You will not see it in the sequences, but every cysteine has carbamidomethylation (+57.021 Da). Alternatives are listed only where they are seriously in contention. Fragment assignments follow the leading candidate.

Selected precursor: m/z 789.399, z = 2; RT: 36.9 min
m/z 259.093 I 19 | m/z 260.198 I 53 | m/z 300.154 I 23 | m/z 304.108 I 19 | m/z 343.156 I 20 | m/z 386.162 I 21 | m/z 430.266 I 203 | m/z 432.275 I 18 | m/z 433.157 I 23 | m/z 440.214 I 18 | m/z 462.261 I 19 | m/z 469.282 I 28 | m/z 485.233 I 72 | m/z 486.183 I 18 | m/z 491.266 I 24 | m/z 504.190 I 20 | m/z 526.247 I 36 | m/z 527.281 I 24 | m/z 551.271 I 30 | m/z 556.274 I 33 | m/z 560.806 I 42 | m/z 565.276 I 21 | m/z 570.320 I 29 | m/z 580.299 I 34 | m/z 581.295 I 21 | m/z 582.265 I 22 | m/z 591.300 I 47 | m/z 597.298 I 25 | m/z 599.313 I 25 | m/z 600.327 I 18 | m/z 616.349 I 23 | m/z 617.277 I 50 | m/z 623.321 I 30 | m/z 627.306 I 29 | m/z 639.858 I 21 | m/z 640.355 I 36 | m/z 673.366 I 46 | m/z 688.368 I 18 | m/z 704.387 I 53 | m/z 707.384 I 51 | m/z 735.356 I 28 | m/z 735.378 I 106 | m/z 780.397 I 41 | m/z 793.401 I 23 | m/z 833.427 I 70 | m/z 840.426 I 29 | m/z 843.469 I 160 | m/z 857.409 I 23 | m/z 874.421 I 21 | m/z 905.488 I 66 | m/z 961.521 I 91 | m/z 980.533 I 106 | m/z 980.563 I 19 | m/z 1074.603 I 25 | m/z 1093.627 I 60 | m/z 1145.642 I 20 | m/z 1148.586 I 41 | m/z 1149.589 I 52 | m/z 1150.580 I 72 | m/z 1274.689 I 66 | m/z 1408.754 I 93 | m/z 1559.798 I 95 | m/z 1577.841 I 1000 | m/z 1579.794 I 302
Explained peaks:
y2: 260.198
y4: 462.261
y5: 591.300
y6: 704.387
y7: 833.427
y8: 961.521
y9: 1074.603
y10: 1145.642
y11: 1274.689
y12^2+: 688.368
b3: 304.108
b4: 433.157
b5: 504.190
b6: 617.277
b8: 874.421
b5-H2O: 486.183
precursor-H2O^2+: 780.397
Interpretation: SDTEALKELESDLK, probability 99%
Formula: C66H112N16O28
Monoisotopic mass: 1576.7832 Da
Bonds covered: 10 of 13
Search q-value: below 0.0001
Protein: ATP-dependent clp protease ATP-binding subunit ClpA (clpA, A0A0H3C9D6)
Species: Caulobacter vibrioides
Neutral mass: 1576.783 Da
Probably mixed in: AVENALHGLGWPSVK/2 at m/z 789.42, with b3 300.154, y4 430.266, b5 485.233, y5 616.349, y6 673.366, b7 735.378, y8 843.469, b9 905.488, y9 980.533, b11 1148.586

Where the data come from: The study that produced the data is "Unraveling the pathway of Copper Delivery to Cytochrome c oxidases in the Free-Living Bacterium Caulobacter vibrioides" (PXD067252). In terms of species, the sample is from Caulobacter vibrioides NA1000. Experimental condition: strain: NA1000; material: whole cells. Digestion protease: trypsin. Which instrument? timsTOF Pro.